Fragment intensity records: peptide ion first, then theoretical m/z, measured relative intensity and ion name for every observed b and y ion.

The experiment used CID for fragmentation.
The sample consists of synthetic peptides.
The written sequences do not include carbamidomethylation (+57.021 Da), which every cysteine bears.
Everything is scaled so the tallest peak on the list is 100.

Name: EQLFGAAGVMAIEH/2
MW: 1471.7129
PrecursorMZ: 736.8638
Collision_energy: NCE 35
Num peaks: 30
258.108 7 b2
285.119 5 y2
371.193 9 b3
378.689 1 y7^2
398.203 13 y3
414.208 2 y8^2
449.726 1 y9^2
469.241 26 y4
478.237 1 y10^2
518.261 16 b4
551.771 10 y11^2
575.282 5 b5
600.281 63 y5
608.313 20 y12^2
646.320 27 b6
672.342 12 y13^2
699.349 56 y6
717.357 25 b7
756.371 98 y7
774.378 5 b8
827.408 82 y8
873.446 21 b9
898.445 17 y9
955.467 100 y10
1004.487 14 b10
1075.524 10 b11
1102.535 46 y11
1188.608 8 b12
1215.619 20 y12
1317.651 5 b13

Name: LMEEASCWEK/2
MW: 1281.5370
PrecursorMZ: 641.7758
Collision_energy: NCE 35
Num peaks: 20
245.132 16 b2
276.155 5 y2
374.174 10 b3
390.671 2 y6^2
455.192 1 y7^2
462.235 10 y3
503.217 12 b4
519.714 10 y8^2
574.254 16 b5
585.234 12 y9^2
622.265 18 y4
661.286 5 b6
709.297 50 y5
780.334 35 y6
821.317 7 b7
909.377 36 y7
1007.396 6 b8
1038.420 100 y8
1136.439 15 b9
1169.460 5 y9

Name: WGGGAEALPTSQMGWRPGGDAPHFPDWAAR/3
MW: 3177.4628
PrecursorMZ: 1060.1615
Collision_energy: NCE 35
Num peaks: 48
429.188 1 b5
500.243 3 y8^2
503.272 8 y4
558.231 2 b6
584.288 4 y10^2
629.268 2 b7
641.802 1 y11^2
698.823 2 y13^2
715.352 6 y6
742.352 8 b8
747.350 4 y14^2
825.400 5 y15^2
839.405 2 b9
862.421 5 y7
918.440 3 y16^2
920.433 2 b18^2
940.452 3 b10
946.951 8 y17^2
999.480 3 y8
1006.458 10 b20^2
1012.471 4 y18^2
1027.484 7 b11
1041.976 16 b21^2
1090.503 1 b22^2
1096.532 2 y9
1120.016 3 y20^2
1155.543 3 b12
1159.032 4 b23^2
1167.569 11 y10
1170.540 2 y21^2
1219.066 100 y22^2
1232.566 8 b24^2
1275.608 23 y23^2
1281.093 1 b25^2
1282.596 1 y11
1286.583 3 b13
1311.127 16 y24^2
1338.606 10 b26^2
1339.618 6 y12
1343.605 2 b14
1375.648 12 y25^2
1396.639 2 y13
1411.167 2 y26^2
1439.677 1 y27^2
1468.188 2 y28^2
1493.692 3 y14
1496.699 2 y29^2
1502.683 2 b29^2

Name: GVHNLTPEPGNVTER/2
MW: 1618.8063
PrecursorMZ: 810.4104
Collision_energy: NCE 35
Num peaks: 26
294.156 3 b3
405.209 3 y3
408.199 7 b4
504.278 5 y4
521.283 21 b5
550.273 1 y10^2
558.775 1 b11^2
606.815 5 y11^2
618.321 2 y5
622.331 50 b6
663.836 2 y12^2
675.342 1 y6
719.383 3 b7
723.355 7 b14^2
732.365 30 y13^2
772.395 30 y7
781.900 6 y14^2
848.426 10 b8
901.437 3 y8
998.490 100 y9
1002.500 2 b10
1099.538 39 y10
1212.622 8 y11
1215.612 3 b12
1326.665 9 y12
1445.702 1 b14

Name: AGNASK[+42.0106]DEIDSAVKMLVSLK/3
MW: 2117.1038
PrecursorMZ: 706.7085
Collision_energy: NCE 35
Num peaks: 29
243.109 3 b3
286.145 3 b6^2
314.146 6 b4
347.229 1 y3
401.178 1 b5
446.297 1 y4
494.815 1 y9^2
538.331 6 y10^2
559.381 1 y5
571.283 3 b6
595.844 3 y11^2
650.804 2 b13^2
652.386 9 y12^2
686.310 4 b7
690.422 5 y6
716.908 3 y13^2
774.421 34 y14^2
815.353 1 b8
818.517 2 y7
859.474 35 y15^2
902.990 100 y16^2
917.585 1 y8
929.964 5 b18^2
938.508 36 y17^2
988.622 1 y9
995.530 5 y18^2
1024.041 1 y19^2
1043.464 2 b10
1075.654 1 y10

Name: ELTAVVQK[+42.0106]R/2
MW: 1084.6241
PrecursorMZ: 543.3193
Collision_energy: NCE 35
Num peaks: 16
175.119 2 y1
243.134 4 b2
344.182 5 b3
345.224 14 y2
371.732 3 y6^2
415.219 7 b4
422.256 16 y7^2
473.283 52 y3
514.287 26 b5
572.352 100 y4
613.356 12 b6
671.420 29 y5
741.414 4 b7
742.457 15 y6
843.505 18 y7
911.520 4 b8